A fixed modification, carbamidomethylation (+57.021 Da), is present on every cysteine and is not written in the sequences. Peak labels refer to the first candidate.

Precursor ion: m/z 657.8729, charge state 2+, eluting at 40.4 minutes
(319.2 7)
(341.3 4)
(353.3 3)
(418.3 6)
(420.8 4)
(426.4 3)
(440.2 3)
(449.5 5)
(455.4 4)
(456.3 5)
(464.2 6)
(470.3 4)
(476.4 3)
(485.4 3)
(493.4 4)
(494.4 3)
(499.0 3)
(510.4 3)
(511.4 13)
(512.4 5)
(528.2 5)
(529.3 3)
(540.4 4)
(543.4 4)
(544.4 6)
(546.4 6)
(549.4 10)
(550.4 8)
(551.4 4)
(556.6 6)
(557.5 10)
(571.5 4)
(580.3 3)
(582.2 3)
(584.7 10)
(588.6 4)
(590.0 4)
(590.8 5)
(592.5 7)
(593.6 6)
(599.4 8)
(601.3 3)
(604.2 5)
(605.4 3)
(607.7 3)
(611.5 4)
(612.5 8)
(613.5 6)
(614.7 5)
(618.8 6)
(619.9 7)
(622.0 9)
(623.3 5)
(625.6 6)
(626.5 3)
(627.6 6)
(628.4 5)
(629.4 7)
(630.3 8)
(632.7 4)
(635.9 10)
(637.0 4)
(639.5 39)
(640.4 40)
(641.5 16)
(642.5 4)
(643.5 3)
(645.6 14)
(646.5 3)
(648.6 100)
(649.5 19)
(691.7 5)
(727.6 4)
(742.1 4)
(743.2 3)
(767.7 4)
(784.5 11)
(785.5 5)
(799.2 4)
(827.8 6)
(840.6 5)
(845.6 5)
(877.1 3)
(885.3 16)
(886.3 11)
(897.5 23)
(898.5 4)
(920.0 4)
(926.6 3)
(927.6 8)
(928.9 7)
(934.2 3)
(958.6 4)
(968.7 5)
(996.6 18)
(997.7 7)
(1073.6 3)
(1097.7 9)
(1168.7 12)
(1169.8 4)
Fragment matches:
ion	m/z
b3	341.3
y4	418.3
b4	470.3
b10 2+	549.4
b5	599.4
precursor-H2O 2+	648.6
b7	784.5
b7 13C	785.5
y8	845.6
b8	897.5
b8 13C	898.5
b9	996.6
b9 13C	997.7
b10	1097.7
b11	1168.7
b11 13C	1169.8
Peptide: RIAEEQGLVTAK
Confidence: 99%
Mods: none
Calculated mass: 1313.7303 Da
Precursor mass error: +0.7 ppm
Share of listed intensity explained: 30%
Cleavages seen: 8 of 11
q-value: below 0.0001
Taxon: Staphylococcus aureus
Order taken from the database: R1-A3, Q6-G7

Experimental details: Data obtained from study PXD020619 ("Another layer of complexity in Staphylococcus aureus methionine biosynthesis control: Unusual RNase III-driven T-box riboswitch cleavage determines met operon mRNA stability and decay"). Sample species: Staphylococcus aureus subsp. aureus str. Newman. For digestion, trypsin was used. Fragmentation method: CID. Expect fragment mass errors of up to 0.5 m/z.